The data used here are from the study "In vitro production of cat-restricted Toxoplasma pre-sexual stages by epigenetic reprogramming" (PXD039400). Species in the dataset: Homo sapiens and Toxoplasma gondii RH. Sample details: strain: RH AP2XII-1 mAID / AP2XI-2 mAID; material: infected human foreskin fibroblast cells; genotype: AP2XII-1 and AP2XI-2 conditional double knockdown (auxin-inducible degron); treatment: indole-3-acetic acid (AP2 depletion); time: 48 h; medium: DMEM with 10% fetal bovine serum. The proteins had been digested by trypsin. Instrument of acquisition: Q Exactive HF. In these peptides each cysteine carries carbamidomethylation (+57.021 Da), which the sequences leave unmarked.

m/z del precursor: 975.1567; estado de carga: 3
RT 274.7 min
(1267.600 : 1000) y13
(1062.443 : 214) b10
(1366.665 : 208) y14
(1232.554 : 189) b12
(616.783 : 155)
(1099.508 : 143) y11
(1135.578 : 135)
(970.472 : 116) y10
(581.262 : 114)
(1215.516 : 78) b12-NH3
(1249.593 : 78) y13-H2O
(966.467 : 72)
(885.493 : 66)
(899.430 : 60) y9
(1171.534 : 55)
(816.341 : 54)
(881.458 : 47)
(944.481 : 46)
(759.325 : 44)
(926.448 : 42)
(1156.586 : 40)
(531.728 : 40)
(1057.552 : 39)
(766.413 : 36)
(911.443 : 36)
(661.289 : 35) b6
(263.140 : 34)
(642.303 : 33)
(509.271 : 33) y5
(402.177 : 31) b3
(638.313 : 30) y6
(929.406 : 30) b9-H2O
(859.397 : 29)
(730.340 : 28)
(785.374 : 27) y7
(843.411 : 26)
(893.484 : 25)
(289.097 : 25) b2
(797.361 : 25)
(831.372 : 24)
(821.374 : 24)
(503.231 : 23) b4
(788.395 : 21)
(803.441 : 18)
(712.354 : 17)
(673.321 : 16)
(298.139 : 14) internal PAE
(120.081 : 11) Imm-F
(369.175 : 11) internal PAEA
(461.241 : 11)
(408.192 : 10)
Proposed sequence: (+43.01)-NMITGTSQADVALLVVPAEAGGFEGAFSK
How sure: 0.85
Runners-up: -
PTMs: carbamylation on the N-terminus | Formula: C128H203N33O43S | Protein match: Elongation factor 1-alpha (BN1205_013060, A0A0F7US18) | Location: 101-129 | Protein's organism: Toxoplasma gondii | Neutral mass: 2922.448 Da | Order not shown by the fragments: N1-M2, G5-T6, S7-D10, V11-A12, L13-V15, P17-A18, G25-K29